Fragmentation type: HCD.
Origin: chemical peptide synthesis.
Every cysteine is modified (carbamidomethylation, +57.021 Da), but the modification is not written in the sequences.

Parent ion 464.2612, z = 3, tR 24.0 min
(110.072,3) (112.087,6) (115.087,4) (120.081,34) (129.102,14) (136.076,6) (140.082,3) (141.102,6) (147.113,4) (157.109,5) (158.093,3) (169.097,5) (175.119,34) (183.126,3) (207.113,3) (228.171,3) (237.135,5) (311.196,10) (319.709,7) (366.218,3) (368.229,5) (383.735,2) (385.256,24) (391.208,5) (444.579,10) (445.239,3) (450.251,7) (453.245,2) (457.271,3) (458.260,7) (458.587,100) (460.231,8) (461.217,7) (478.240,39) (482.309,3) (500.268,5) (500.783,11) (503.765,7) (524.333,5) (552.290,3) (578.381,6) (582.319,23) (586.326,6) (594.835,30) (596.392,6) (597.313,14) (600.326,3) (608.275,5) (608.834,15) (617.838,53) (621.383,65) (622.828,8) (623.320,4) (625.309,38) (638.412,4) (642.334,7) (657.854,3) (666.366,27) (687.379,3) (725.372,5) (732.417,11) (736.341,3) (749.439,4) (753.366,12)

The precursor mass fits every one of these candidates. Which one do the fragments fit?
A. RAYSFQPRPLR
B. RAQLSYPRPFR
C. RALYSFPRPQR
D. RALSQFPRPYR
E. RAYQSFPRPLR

A; RAYSFQPRPLR.

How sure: 99%
Peak labels:
parent-NH3^3: 458.59
y(5)-NH3: 621.38
y(10)^2: 617.84
b(4): 478.24
b(5): 625.31
imm(F): 120.08
y(1): 175.12
y(3): 385.26
y(9)^2: 582.32
b(10)^2: 608.83
a(5): 597.31
b(6): 753.37
y(8)^2: 500.78
y(5)-NH3^2: 311.20
b(4)-H2O: 460.23
b(4)-NH3: 461.22
parent-H2O^3: 458.26
b(8)^2: 503.77
y(5)^2: 319.71
imm(R-NH3): 112.09
imm(Y): 136.08
b(3): 391.21
y(4)-NH3: 524.33
y(1)-H2O: 157.11
a(6): 725.37
y(3)-NH3: 368.23
y(6)-NH3: 749.44
y(5): 638.41
y(1)-NH3: 158.09
b(9)^2: 552.29
y(7)^2: 457.27
b(6)-NH3: 736.34
y(6)^2: 383.74